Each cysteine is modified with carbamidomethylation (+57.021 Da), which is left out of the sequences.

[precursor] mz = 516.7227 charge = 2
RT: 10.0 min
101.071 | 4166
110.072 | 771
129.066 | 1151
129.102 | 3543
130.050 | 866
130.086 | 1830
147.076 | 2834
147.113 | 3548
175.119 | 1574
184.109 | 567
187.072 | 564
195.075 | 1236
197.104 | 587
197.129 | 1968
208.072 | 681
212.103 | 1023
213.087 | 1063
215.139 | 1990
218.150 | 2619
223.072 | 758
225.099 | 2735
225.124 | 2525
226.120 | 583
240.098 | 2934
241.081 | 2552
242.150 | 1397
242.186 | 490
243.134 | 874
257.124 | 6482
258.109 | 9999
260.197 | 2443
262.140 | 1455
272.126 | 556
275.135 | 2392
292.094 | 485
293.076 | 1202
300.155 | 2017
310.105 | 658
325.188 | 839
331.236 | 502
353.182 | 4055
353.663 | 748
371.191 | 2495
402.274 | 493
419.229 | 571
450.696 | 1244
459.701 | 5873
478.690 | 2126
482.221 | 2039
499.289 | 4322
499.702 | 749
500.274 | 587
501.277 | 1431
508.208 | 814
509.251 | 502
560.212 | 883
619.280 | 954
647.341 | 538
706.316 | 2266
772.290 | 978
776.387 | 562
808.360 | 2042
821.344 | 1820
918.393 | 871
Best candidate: NPDSHGYDK
Posterior probability: 99%
Modified residues: none | Mass error: +0.0 ppm | Matched intensity: 27% | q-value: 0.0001 | Precursor neutral mass: 1031.431 Da
Explained peaks:
- imm H, 110.072
- y1-H2O, 129.102
- y1-NH3, 130.086
- y1, 147.113
- a2, 184.109
- b2-NH3, 195.075
- b2, 212.103
- y2, 262.140
- b3-NH3, 310.105
- y6++, 353.663
- y8-H2O++, 450.696
- y8++, 459.701
- y4, 482.221
- parent-NH3++, 508.208
- y5, 619.280
- y6, 706.316
- y7, 821.344
- y8, 918.393

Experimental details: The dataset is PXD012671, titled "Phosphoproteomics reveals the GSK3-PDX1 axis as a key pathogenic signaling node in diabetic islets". Species in the dataset: Homo sapiens and Mus musculus. Conditions of this sample: material: pancreatic islets. The digestion used trypsin. Acquired on Q Exactive with HCD.